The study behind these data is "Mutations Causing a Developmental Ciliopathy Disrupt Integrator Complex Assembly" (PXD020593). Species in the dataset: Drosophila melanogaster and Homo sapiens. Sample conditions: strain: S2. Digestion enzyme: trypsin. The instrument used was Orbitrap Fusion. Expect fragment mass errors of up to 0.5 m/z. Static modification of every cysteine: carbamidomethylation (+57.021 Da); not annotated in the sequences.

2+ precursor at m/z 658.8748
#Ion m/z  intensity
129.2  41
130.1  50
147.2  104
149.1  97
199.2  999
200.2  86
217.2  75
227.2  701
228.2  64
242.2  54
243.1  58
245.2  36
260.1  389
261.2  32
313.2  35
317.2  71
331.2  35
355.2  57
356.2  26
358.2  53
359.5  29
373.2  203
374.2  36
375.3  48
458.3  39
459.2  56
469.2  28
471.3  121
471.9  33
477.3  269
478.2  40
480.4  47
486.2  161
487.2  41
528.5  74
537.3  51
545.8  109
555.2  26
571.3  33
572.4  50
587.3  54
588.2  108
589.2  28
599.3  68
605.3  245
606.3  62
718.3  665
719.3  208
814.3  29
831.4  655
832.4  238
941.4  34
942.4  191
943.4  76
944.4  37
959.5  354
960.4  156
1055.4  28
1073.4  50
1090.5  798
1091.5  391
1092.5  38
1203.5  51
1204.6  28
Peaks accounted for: [(199.2, "a2"), (1090.5, "y9"), (227.2, "b2"), (718.3, "y6"), (831.4, "y7"), (1091.5, "y9 M+1"), (260.1, "y2"), (959.5, "y8"), (477.3, "y4"), (605.3, "y5"), (832.4, "y7 M+1"), (719.3, "y6 M+1"), (942.4, "y8-NH3"), (486.2, "b4"), (960.4, "y8 M+1"), (545.8, "y9++"), (588.2, "y5-NH3"), (147.2, "y1"), (943.4, "y8-NH3 M+1"), (317.2, "y3"), (599.3, "b5"), (606.3, "y5 M+1"), (243.1, "y2-NH3"), (459.2, "y4-H2O"), (242.2, "y2-H2O"), (587.3, "y5-H2O"), (358.2, "b3"), (1203.5, "y10"), (130.1, "y1-NH3"), (1073.4, "y9-NH3"), (480.4, "y8++"), (487.2, "b4 M+1"), (478.2, "y4 M+1"), (458.3, "a4"), (941.4, "y8-H2O"), (571.3, "a5"), (814.3, "y7-NH3"), (1204.6, "y10 M+1"), (469.2, "b4-NH3"), (589.2, "y5-NH3 M+1")]
Candidate peptides:
#1 IIMQILQCGIK, 99%
Modified residues: only the fixed ones
Monoisotopic mass: 1315.7356 Da
Precursor mass error: -0.4 ppm
Intensity explained: 85%
Precursor neutral mass: 1315.735 Da